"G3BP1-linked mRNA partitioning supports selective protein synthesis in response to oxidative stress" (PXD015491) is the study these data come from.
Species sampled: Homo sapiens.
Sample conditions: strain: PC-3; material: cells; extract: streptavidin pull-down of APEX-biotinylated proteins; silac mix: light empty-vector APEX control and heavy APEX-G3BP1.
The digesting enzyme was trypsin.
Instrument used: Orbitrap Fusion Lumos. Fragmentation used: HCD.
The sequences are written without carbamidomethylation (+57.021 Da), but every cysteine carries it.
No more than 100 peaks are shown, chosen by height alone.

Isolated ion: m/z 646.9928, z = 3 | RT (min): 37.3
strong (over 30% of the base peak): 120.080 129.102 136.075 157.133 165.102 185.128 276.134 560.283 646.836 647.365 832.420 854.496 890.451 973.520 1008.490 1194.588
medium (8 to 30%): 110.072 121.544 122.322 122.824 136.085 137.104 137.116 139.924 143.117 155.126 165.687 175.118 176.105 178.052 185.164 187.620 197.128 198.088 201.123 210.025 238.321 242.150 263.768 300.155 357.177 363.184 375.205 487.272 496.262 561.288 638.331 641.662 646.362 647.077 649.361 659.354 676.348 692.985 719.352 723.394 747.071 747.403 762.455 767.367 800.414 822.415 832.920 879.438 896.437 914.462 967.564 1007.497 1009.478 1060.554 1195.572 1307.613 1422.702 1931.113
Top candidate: FQIQDISVETEDNK(+8.01)EK(+8.01)
Confidence in the match: 0.99
Alternatives: nothing close
Mods: a heavy SILAC label on K14 and a heavy SILAC label on K16 | Calculated monoisotopic mass: 1937.9553 Da | Precursor error: +0.7 ppm | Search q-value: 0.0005 | Neutral mass: 1937.957 Da
Assignments: 155.126 (y1), 649.361 (y5), 879.438 (y7), 1008.490 (y8), 1194.588 (y10), 1422.702 (y12), 896.437 (y15 2+), 276.134 (b2), 832.420 (b7), 137.116 (y1-H2O), 767.367 (y13-NH3 2+), 914.462 (b8-NH3), 357.177 (int IQD), 120.080 (Imm-F)